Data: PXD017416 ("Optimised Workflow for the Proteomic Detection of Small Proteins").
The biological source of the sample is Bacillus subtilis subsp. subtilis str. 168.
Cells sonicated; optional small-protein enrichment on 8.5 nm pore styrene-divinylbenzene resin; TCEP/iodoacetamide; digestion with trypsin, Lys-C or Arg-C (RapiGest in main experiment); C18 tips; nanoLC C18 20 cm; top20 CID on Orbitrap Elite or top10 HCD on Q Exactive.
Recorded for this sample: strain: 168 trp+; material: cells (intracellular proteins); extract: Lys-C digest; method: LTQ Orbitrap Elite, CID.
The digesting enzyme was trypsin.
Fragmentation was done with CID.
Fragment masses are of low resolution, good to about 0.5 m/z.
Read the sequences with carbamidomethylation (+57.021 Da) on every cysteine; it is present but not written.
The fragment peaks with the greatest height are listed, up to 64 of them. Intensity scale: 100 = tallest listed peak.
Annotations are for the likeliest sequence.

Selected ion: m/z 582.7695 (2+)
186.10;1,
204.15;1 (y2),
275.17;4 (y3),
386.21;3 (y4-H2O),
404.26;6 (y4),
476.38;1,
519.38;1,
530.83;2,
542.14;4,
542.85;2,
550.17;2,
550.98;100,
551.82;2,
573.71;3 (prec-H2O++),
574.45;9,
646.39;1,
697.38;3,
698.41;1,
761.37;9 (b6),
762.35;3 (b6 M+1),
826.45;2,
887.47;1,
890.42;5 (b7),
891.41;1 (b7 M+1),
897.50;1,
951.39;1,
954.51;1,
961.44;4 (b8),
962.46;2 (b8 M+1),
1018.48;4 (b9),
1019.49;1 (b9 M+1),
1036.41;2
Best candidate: NVM(ox)REDEAGK (prob. 99%)
Mods: oxidation on M3
Elemental formula: C45H77N15O19S
Error: +0.3 ppm
Matched intensity: 25%
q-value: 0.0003
Protein: Glutamyl-tRNA(Gln) amidotransferase subunit C (gatC, O06492)
Measured neutral mass: 1163.524 Da
Order not fixed by the main ion series: N1-D6